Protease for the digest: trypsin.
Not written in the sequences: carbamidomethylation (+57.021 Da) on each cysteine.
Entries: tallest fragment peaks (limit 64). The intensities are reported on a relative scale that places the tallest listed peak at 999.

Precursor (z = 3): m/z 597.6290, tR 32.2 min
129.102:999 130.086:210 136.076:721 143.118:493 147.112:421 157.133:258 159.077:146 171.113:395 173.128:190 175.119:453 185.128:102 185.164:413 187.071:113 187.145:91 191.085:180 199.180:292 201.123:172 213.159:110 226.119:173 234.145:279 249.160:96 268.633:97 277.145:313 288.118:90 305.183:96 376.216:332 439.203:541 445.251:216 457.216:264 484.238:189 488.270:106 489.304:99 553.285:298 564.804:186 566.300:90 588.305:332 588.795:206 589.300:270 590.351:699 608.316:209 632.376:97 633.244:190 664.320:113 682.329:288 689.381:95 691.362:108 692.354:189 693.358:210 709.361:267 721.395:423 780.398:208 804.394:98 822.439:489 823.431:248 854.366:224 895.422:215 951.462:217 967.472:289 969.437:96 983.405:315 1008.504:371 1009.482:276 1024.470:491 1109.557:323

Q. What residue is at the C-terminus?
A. Lysine, written K.

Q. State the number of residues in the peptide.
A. Its length is 17 residues.

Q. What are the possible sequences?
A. EGRNPQTGETMTIAASK
Confidence: almost certain, 99%

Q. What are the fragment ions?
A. 147.112 is y1; 234.145 is y2; 305.183 is y3; 376.216 is y4; 489.304 is y5; 590.351 is y6; 721.395 is y7; 822.439 is y8; 1008.504 is y10; 1109.557 is y11; 187.071 is b2; 457.216 is b4; 682.329 is b6; 969.437 is b9; 129.102 is y1-H2O; 130.086 is y1-NH3; 439.203 is b4-H2O; 268.633 is b5-H2O^2+; 664.320 is b6-H2O; 159.077 is a2; 288.118 is internal TGE

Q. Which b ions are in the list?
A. b2, b4, b6 and b9.